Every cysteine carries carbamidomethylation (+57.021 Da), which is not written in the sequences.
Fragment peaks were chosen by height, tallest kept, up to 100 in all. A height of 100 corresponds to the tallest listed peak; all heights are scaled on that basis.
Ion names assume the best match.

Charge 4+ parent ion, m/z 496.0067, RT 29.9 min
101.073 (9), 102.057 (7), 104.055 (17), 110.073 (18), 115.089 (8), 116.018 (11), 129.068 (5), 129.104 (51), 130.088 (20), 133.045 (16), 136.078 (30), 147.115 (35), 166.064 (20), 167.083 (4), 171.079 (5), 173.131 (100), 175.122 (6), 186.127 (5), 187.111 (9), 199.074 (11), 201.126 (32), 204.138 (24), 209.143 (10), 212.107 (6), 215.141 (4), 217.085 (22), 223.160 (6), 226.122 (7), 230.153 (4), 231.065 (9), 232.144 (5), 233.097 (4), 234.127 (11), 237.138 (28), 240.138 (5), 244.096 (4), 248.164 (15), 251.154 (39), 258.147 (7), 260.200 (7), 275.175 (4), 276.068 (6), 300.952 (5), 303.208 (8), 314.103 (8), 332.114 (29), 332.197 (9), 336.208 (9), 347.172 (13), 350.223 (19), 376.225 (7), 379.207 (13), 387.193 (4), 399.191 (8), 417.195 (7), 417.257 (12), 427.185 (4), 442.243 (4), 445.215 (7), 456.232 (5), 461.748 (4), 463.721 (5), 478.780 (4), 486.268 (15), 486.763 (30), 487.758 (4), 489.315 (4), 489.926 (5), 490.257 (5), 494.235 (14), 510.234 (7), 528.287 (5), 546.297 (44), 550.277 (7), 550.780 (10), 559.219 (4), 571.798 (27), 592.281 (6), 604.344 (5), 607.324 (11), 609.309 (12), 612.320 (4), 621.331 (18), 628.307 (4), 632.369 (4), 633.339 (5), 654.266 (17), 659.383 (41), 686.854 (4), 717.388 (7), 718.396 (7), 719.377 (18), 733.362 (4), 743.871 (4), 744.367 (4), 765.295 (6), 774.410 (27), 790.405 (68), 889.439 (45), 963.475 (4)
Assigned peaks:
  147.12 y1 +K
  275.18 y2 +Q
  332.20 y3 +G
  609.31 y5 +NY
  237.14 b2 +VH
  336.21 b3 +V
  571.80 b10++
  621.33 b11++ +V
  686.85 b12++ +M
  743.87 b13++ +N
  129.10 y1-H2O
  130.09 y1-NH3
  258.15 y2-NH3
  592.28 y5-NH3
  612.32 b11-H2O++
  209.14 a2
  101.07 Imm-Q
  102.06 Imm-E
  104.06 Imm-M
  110.07 Imm-H
  136.08 Imm-Y
  744.37 b13++ M+1
Interpretation: VHVHTERPGEVMNYGQK (0.99)
PTMs: none
Monoisotopic mass: 1979.9636 Da
Error: +17.2 ppm
Matched intensity: 25%
Bond coverage: 9 of 16
Precursor neutral mass: 1979.998 Da
Residues the ladder does not order: V1-H2, H4-E10

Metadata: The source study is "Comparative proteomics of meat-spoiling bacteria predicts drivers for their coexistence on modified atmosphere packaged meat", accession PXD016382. Recorded for this sample: material: bacterial cells; medium: meat simulation medium; time: exponential growth phase. The proteins underwent trypsin digestion. Data were collected with HCD fragmentation on Q Exactive HF-X.